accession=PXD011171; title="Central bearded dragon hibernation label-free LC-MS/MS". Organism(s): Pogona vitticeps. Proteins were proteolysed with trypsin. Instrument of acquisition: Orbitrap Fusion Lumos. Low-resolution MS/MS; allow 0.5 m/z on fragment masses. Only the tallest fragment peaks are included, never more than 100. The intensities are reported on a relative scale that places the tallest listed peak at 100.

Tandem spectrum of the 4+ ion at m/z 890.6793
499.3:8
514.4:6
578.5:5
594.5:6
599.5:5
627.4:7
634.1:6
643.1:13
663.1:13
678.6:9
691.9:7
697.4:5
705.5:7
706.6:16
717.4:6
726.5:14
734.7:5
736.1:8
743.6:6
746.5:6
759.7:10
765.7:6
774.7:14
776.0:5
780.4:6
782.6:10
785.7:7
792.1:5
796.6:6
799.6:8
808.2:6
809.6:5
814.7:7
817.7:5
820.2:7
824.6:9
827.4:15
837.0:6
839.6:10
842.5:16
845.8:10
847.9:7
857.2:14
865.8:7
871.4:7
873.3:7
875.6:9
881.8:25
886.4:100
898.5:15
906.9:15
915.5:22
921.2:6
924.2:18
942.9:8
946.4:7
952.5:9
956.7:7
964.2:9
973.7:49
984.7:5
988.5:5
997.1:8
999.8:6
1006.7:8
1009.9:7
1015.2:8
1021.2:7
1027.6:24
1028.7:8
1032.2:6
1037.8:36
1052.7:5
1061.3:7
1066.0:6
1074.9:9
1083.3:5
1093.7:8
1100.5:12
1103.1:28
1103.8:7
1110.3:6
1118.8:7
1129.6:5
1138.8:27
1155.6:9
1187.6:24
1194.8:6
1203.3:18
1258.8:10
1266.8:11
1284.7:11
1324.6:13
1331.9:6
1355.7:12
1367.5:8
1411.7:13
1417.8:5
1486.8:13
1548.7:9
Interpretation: QRVDQVTAEQEAMKVQAVHSHSEEHQEATTR
Certainty: firm, 98%
Mods: none | Calculated mass: 3558.6870 Da | Backbone bonds with an ion: 18 of 30 | Observed mass: 3558.688 Da | Order not fixed by the main ion series: Q1-D4, Q16-V18, H21-S22, Q26-R31
Assigned peaks: {"y6": 705.5, "y7": 842.5, "y9": 1100.5, "y11": 1324.6, "y11++": 663.1, "y12": 1411.7, "y12++": 706.6, "y13": 1548.7, "y16++": 924.2, "y17++": 973.7, "y18++": 1037.8, "y19++": 1103.1, "y20++": 1138.8, "y20+++": 759.7, "y21++": 1203.3, "y25++": 1417.8, "b4": 499.3, "b5": 627.4, "b6": 726.5, "b7": 827.4, "b8": 898.5, "b9": 1027.6, "b10": 1155.6, "b11": 1284.7, "b11++": 643.1, "b12": 1355.7, "b12++": 678.6, "b13": 1486.8, "b18++": 1006.7, "b25+++": 952.5, "b7-H2O": 809.6, "parent-H2O++++": 886.4, "b9 M+1": 1028.7}